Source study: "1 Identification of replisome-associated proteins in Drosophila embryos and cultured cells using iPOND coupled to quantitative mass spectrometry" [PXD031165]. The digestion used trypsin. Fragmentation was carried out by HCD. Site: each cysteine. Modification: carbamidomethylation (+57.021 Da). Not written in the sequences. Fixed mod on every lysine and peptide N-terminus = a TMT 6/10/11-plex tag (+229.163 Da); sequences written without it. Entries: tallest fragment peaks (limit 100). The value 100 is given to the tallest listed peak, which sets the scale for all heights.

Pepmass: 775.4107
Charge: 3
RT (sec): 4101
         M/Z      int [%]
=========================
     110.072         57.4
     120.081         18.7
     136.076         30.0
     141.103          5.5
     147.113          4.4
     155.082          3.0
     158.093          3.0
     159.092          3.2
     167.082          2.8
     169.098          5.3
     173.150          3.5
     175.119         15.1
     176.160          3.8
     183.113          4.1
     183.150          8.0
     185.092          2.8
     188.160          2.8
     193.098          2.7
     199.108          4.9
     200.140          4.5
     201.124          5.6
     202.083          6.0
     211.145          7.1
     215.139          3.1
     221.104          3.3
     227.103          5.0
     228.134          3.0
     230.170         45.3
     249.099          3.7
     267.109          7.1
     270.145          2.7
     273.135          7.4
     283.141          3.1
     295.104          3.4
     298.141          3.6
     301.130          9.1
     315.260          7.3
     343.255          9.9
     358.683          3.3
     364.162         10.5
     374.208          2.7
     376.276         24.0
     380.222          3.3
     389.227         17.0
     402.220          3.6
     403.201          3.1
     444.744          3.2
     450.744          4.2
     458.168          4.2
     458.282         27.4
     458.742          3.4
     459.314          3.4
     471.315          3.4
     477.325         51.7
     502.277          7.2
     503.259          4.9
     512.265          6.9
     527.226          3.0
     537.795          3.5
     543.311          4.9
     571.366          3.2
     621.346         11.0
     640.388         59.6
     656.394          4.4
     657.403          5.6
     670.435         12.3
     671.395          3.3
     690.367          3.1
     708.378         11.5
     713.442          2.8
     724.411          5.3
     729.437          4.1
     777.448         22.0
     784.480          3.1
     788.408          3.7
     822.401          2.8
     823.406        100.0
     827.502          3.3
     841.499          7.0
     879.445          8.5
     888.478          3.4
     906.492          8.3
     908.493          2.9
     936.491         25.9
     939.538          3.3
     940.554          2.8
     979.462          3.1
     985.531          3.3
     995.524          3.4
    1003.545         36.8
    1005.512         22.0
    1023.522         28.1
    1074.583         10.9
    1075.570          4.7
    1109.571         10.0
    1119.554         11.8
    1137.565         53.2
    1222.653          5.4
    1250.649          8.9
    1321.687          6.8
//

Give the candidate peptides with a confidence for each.
IDYSDLSNIAPEHYTK 0.99

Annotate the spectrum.
823.41: b5+ | 640.39: y3+ | 110.07: immonium H | 1137.57: b8+ | 477.33: y2+ | 230.17: tag ion | 1003.55: y6+ | 136.08: immonium Y | 1023.52: b7+ | 458.28: b2+ | 936.49: b6+ | 376.28: y1+ | 1005.51: b7-H2O+ | 777.45: y4+ | 389.23: y4++ | 1119.55: b8-H2O+ | 708.38: b4+ | 621.35: b3+ | 1074.58: y7+ | 364.16: internal PEH | 1109.57: a8+ | 343.26: b1+ | 301.13: internal HY | 1250.65: b9+ | 906.49: y5+ | 273.14: internal HY-CO | 315.26: a1+ | 502.28: y6++ | 267.11: internal EH | 1321.69: b10+ | 202.08: internal SN | 201.12: internal LS | 141.10: internal AP-CO | 1222.65: a9+ | 169.10: internal AP | 227.10: internal PE | 199.11: internal PE-CO | 200.14: internal NI-CO | 183.11: internal LS-H2O | 249.10: internal EH-H2O | 298.14: internal APE | 537.80: y7++ | 459.31: y2-H2O+ | 888.48: y5-H2O+ | 995.52: a7+ | 380.22: y4-H2O++ | 985.53: y6-H2O+ | 444.74: y5-H2O++ | 690.37: b4-H2O+ | 527.23: internal PEHY | 228.13: internal NI | 908.49: a6+

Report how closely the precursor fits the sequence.
Expected m/z 775.4107; deviation 0.0 ppm.

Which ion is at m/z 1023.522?
m/z 1023.522 represents b7+, namely the first 7 residues (IDYSDLS), charge 1+.

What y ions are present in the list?
y1, y2, y3, y4, y5, y6 and y7.

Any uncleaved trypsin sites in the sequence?
No, none.